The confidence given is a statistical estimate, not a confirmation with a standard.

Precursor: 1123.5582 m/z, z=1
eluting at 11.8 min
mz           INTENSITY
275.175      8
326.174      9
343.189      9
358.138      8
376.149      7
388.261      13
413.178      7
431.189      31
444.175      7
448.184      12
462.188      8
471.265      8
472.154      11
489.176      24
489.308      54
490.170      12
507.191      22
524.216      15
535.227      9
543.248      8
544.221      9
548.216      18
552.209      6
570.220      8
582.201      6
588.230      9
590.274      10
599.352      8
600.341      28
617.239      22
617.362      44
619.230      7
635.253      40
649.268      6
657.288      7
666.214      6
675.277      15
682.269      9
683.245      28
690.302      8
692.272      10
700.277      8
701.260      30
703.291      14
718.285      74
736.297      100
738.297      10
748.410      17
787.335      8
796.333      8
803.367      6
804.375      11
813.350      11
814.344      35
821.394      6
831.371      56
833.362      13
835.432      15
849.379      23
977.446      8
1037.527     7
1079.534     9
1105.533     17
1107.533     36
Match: SSNSMQTIQK
Match probability: 99%
Modified residues: none
Monoisotopic mass: 1122.5339 Da
Precursor mass error: +15.1 ppm
Matched intensity: 56%
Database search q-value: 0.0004
Protein match: Keratin, type I cytoskeletal 18 (KRT18, P05783)
Protein positions: 398-407
Species: Homo sapiens
Measured neutral mass: 1122.551 Da
Order not fixed by the main ion series: S1-N3
Explained peaks:
| m/z | ion |
|---|---|
| 275.175 | y2 |
| 376.149 | b4 |
| 388.261 | y3 |
| 448.184 | SMQT internal |
| 471.265 | QTIQ internal |
| 489.176 | b5-18 |
| 489.308 | y4 |
| 490.170 | b5-17 |
| 507.191 | b5 |
| 599.352 | y5-18 |
| 600.341 | y5-17 |
| 617.239 | b6-18 |
| 617.362 | y5 |
| 635.253 | b6 |
| 718.285 | b7-18 |
| 736.297 | b7 |
| 748.410 | y6 |
| 821.394 | a8 |
| 831.371 | b8-18 |
| 835.432 | y7 |
| 849.379 | b8 |
| 977.446 | b9 |
| 1105.533 | p-18 |

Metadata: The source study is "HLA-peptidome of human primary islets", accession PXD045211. Taxonomy: Homo sapiens. The sample: material: pancreatic islets; clinical group: non-diabetic donor; treatment: none (untreated); extract: HLA class I-bound peptides (W6/32 immunoprecipitation). The peptides went into the measurement without being digested by a protease. Note that the instrument was timsTOF SCP.